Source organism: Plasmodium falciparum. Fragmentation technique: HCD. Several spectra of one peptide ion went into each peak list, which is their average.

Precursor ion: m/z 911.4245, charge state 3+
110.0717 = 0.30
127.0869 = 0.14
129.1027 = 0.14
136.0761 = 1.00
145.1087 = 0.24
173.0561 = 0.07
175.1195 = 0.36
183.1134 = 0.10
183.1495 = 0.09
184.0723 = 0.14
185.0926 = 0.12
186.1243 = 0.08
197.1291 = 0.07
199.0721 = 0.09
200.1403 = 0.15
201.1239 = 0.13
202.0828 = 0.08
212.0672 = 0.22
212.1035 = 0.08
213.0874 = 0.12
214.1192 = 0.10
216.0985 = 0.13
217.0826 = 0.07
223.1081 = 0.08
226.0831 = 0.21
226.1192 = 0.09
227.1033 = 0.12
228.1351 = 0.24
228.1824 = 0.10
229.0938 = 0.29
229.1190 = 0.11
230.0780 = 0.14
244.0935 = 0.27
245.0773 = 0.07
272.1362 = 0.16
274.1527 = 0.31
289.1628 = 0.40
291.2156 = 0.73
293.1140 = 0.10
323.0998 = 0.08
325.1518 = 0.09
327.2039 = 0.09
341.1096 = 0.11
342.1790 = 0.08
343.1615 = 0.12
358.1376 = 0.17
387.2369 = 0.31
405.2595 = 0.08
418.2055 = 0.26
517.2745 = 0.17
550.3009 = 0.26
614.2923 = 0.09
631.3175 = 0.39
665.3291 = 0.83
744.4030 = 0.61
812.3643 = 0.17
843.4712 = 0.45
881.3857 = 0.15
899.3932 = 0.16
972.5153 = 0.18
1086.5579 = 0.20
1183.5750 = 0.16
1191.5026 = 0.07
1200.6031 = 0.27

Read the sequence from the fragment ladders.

Precursor record: m/z 911.4245 | charge 3+ | neutral mass 2731.252 Da.

From the C-terminus, the y series, with water plus one proton (19.018) as its origin:
y1 175.1195: +156.1017 = R
y2 289.1628: +114.0433 = N
y3 418.2055: +129.0427 = E
y4 517.2745: +99.0690 = V
y5 631.3175: +114.0430 = N
y6 744.4030: +113.0855 = L/I
y7 843.4712: +99.0682 = V
y8 972.5153: +129.0441 = E
y9 1086.5579: +114.0426 = N
y10 1200.6031: +114.0452 = N
How far from the last y ion to MH+? 1531.66 = a gap, not read here

We read the b series from the N-terminus, starting from a proton (1.007):
b1 274.1527: +273.1454 = E with the terminal +144.10
b2 387.2369: +113.0842 = L/I
b3 550.3009: +163.0640 = Y
b4 665.3291: +115.0282 = D
b5 812.3643: +147.0352 = M(+15.99)
b6 899.3932: +87.0289 = S
b8 1191.5026: +292.1094 = a gap that could be E + Y

Given the precursor mass, the b ion at 1191.5026 and the y ion at 1200.6031 break bonds that are 341.16 apart: a gap, not read here

Partial sequence: (itraq4)-ELYDM(ox)S<gap 292.1094><gap 341.16>NNEVLNVENR. L is written for L/I.

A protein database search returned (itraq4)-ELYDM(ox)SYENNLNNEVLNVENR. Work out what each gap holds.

YE weighs 292.106, for the gap of 292.1094.
NNL weighs 341.170, for the gap of 341.16.
The whole peptide comes to 2731.252 Da, against 2731.252 measured.

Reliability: 99%
Marked peaks: immonium Y 136.0761; whole tag 145.1087; y1 175.1195; NV-CO internal 186.1243; NL-CO internal 200.1403; EV-CO internal 201.1239; NV internal 214.1192; EN-CO internal 216.0985; EN-H2O internal 226.0831; NL internal 228.1351; NN internal 229.0938; EV internal 229.1190; EN internal 244.0935; y2-NH3 272.1362; b1 274.1527; y2 289.1628; YE internal 293.1140; NEV-H2O internal 325.1518; VLN internal 327.2039; NNL internal 342.1790; NEV internal 343.1615; ENN internal 358.1376; b2 387.2369; y3 418.2055; y4 517.2745; b3 550.3009; y5-NH3 614.2923; y5 631.3175; b4 665.3291; y6 744.4030; b5 812.3643; y7 843.4712; b6-H2O 881.3857; b6 899.3932; y8 972.5153; y9 1086.5579; y10-NH3 1183.5750; b8 1191.5026; y10 1200.6031